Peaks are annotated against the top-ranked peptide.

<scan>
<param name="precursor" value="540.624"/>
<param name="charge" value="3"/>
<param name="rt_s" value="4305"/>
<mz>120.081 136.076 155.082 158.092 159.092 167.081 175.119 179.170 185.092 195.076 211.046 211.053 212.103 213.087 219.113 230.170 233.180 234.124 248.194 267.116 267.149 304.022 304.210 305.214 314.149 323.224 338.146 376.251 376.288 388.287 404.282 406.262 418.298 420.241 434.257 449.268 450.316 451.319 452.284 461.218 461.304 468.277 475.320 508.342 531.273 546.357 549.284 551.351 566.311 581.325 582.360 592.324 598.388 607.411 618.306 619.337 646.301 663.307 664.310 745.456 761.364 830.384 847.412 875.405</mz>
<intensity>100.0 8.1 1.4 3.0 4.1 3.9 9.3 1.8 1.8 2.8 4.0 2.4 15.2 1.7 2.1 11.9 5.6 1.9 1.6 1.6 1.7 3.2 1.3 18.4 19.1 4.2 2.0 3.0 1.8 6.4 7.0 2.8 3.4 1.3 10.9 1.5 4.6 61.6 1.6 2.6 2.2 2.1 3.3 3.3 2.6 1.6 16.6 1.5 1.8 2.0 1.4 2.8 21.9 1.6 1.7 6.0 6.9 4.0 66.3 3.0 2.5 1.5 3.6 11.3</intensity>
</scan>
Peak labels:
- y1 +K(+304.21), 451.319
- y2 +F, 598.388
- y3 +F, 745.456
- b1 +(+304.21)-E, 434.257
- b2 +D, 549.284
- b3 +D, 664.310
- b4 +P, 761.364
- b5 +N, 875.405
- b2-H2O, 531.273
- b3-H2O, 646.301
- a1, 406.262
- a5, 847.412
- internal DP-CO, 185.092
- internal PN, 212.103
- internal DP, 213.087
- imm. F, 120.081
- whole tag, 305.214
Best match: (+304.21)-EDDPNFFK(+304.21)
Assignment confidence: 99%
Close rivals: n/a
Explained intensity: 68%
Backbone bonds with an ion: 7 of 7
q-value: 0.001
Organism: Rattus norvegicus
Precursor neutral mass: 1618.850 Da
Residues the ladder does not order: none

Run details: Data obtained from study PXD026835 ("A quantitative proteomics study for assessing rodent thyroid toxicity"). Material from Rattus norvegicus was analysed. Proteins were proteolysed with trypsin. Acquisition: HCD on Q Exactive HF.